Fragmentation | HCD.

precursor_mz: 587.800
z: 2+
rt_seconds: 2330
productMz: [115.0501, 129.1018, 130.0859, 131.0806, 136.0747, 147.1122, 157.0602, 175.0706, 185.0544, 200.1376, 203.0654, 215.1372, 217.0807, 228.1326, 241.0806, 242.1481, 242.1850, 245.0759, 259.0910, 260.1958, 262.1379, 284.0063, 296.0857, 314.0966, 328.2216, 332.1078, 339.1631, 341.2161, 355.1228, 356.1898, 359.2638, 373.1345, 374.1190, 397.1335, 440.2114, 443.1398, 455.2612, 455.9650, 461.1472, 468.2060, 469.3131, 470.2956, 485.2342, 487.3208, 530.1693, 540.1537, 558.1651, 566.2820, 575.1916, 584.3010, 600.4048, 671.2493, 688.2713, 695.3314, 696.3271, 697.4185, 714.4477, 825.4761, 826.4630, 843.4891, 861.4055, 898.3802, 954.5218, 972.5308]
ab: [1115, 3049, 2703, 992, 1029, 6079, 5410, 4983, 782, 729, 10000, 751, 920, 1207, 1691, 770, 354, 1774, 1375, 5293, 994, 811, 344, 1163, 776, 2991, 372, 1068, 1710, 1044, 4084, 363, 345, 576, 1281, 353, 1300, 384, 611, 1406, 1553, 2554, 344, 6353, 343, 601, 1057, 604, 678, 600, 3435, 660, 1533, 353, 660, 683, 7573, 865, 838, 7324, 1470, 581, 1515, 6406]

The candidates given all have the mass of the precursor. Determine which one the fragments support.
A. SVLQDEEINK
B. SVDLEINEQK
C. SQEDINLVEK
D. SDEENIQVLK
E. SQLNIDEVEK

D fits best. Matched b and y ions stand at 1 for A, 1 for B, 1 for C, 13 for D and 1 for E.

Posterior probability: 0.99
Fragment assignments:
129.1018 → y1-H2O
130.0859 → y1-NH3
147.1122 → y1
175.0706 → a2
185.0544 → b2-H2O
200.1376 → NI-CO internal
203.0654 → b2
217.0807 → DE-CO internal
228.1326 → NI internal
241.0806 → EE-H2O internal
242.1481 → IQ internal
242.1850 → y2-H2O
245.0759 → DE internal
259.0910 → EE internal
260.1958 → y2
314.0966 → b3-H2O
332.1078 → b3
341.2161 → IQV internal
355.1228 → EEN-H2O internal
356.1898 → NIQ internal
359.2638 → y3
373.1345 → EEN internal
374.1190 → DEE internal
443.1398 → b4-H2O
455.2612 → NIQV internal
461.1472 → b4
469.3131 → y4-H2O
470.2956 → y4-NH3
485.2342 → ENIQ internal
487.3208 → y4
558.1651 → b5-NH3
575.1916 → b5
600.4048 → y5
671.2493 → b6-NH3
688.2713 → b6
697.4185 → y6-NH3
714.4477 → y6
825.4761 → y7-H2O
826.4630 → y7-NH3
843.4891 → y7
898.3802 → b8-NH3
954.5218 → y8-H2O
972.5308 → y8